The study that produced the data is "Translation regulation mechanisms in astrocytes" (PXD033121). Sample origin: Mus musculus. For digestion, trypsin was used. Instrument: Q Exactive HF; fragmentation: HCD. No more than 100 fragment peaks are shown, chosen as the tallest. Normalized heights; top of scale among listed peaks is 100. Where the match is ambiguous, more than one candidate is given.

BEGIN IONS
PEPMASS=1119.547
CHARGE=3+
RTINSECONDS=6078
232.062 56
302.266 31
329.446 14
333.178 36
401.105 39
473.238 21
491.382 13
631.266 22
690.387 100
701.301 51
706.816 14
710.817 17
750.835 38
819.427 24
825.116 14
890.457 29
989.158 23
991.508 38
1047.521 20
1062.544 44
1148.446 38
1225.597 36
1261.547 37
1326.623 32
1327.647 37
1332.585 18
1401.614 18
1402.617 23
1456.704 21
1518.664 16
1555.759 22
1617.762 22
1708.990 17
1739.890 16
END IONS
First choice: VENHYDFQDIASVVALTQTYATAEPFIDAK
Confidence: 90%
Other contenders: none close
Modified residues: none | Bond coverage: 13 of 29 | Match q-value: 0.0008 | Observed mass: 3355.619 Da | Order not fixed by the main ion series: V1-D9, S12-V13, A15-L16, T17-T19, P25-I27, D28-K30
Peak identities:
  690.387 y6
  701.301 b12-H2O^2+
  1062.544 y10
  750.835 b13-H2O^2+
  991.508 y9
  1148.446 b9
  1261.547 b10
  1225.597 y11
  333.178 y3
  890.457 y8
  819.427 y7
  1402.617 b12-NH3
  631.266 b10^2+
  1555.759 y14
  1617.762 b14
  473.238 int(PFID)
  1401.614 b12-H2O
  1332.585 b11
  1518.664 b13
  1739.890 y16